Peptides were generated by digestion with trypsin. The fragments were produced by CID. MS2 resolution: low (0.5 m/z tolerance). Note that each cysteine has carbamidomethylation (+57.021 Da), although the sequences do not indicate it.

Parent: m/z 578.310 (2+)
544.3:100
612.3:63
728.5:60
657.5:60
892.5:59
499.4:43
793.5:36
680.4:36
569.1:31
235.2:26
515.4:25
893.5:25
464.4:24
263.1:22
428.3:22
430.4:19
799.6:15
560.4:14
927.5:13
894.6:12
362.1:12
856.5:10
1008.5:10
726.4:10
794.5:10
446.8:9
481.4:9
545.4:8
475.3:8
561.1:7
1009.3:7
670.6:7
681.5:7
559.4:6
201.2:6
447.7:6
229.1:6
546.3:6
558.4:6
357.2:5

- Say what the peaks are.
  201.2 a(2), 229.1 b(2), 357.2 b(4), 428.3 b(5), 430.4 y(4), 464.4 y(10)^2, 481.4 b(6)-18, 499.4 b(6), 544.3 y(5), 545.4 y(5) isotope, 569.1 prec-18^2, 612.3 b(7), 657.5 y(6), 726.4 b(8), 728.5 y(7), 799.6 y(8), 856.5 y(9), 894.6 b(10), 927.5 y(10)

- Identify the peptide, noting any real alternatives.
  DIAGAAINPASR
Confidence: 99%
Could also be: none close

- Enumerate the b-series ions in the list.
  b2, b4, b5, b6, b7, b8 and b10.

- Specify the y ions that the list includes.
  y4, y5, y6, y7, y8, y9 and y10.

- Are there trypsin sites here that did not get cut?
  No missed cleavages.

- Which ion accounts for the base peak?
  At m/z 544.3 the ion is y(5), which denotes the last 5 residues (NPASR), charge 1+.